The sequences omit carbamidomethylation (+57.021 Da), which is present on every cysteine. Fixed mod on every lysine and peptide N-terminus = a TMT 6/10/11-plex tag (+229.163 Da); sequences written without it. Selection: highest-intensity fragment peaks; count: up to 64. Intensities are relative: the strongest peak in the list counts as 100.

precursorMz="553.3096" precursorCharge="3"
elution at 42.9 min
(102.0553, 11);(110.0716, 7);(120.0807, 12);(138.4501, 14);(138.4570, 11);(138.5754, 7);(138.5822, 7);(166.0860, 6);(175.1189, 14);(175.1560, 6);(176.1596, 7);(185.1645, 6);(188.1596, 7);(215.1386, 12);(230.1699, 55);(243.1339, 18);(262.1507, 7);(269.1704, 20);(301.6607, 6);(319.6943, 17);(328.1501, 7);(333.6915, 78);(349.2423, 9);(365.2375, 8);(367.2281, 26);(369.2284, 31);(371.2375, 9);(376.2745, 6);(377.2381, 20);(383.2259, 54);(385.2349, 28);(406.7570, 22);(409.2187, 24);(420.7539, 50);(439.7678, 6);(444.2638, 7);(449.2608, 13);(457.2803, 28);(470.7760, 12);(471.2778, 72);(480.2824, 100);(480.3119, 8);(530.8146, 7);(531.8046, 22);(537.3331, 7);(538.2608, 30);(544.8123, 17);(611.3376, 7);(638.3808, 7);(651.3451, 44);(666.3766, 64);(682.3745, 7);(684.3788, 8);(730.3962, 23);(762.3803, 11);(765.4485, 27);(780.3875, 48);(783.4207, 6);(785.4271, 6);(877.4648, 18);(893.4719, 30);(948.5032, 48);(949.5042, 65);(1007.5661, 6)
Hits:
  HLGEVLELEFSR - very high
PTMs: only the fixed ones | Precursor error: +1.9 ppm | Explained intensity: 43% | Bond coverage: 11 of 11 | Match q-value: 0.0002 | From protein: Transcriptional repressor (DQK91_16980, A0A6P1ZEC3) | Organism: Oceanidesulfovibrio marinus | Measured neutral mass: 1656.907 Da | Order not fixed by the main ion series: none
Fragment annotation: b4^2 = 333.69, b4 = 666.38, whole tag = 230.17, b5^2 = 383.23, y6 = 780.39, y5 = 651.35, y4 = 538.26, y7 = 893.47, b5 = 765.45, b1 = 367.23, y3 = 409.22, b3^2 = 269.17, y1 = 175.12, imm(F) = 120.08, y6-18 = 762.38, imm(E) = 102.06, b2 = 480.31, b3 = 537.33, y2 = 262.15, a4 = 638.38, imm(H) = 110.07, b6^2 = 439.77, b7 = 1007.57

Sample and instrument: Sample source (organism): Oceanidesulfovibrio marinus. The sample: run type: fraction series; strain: CS1; material: cells. Digestion was done with trypsin. Which instrument and fragmentation? Q Exactive Plus and HCD.